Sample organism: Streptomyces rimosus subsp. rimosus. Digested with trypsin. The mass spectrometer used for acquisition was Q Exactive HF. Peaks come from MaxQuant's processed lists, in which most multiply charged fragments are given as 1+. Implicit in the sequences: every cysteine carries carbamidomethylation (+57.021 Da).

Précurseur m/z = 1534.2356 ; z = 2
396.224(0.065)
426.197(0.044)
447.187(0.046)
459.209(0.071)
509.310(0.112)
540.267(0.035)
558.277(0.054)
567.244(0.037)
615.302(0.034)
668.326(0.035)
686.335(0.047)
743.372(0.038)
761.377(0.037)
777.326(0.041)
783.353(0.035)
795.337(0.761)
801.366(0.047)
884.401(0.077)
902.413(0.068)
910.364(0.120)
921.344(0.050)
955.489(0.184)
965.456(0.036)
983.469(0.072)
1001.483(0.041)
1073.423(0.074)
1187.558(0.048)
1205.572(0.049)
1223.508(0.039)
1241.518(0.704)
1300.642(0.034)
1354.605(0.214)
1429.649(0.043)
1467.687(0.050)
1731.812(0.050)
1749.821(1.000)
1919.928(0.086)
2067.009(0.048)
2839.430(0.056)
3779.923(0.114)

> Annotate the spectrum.
  567.244 y5
  795.337 y7
  910.364 y8
  1073.423 y9
  1241.518 y11
  1354.605 y12
  1467.687 y13
  1749.821 y17
  1919.928 y19
  2067.009 y20
  459.209 b4
  558.277 b5
  615.302 b6
  686.335 b7
  801.366 b8
  902.413 b9
  1001.483 b10
  1205.572 b12
  777.326 y7-H2O
  1223.508 y11-H2O
  1731.812 y17-H2O
  540.267 b5-H2O
  668.326 b7-H2O
  783.353 b8-H2O
  884.401 b9-H2O
  983.469 b10-H2O
  1187.558 b12-H2O
  1300.642 b13-H2O
  396.224 int. PGGAI
  447.187 int. PAYD
  509.310 int. PGGAIL

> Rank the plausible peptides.
SLEEVGADTVFGIPGGAILPAYDPMMDSSK
ID confidence: almost certain, 99%
Next best: nothing close

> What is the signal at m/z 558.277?
That peak, m/z 558.277, is b5: the first 5 residues (SLEEV), charge 1+.

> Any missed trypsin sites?
No.

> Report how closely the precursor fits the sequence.
Compared with the calculated m/z (1534.2356), the error amounts to 0.0 ppm.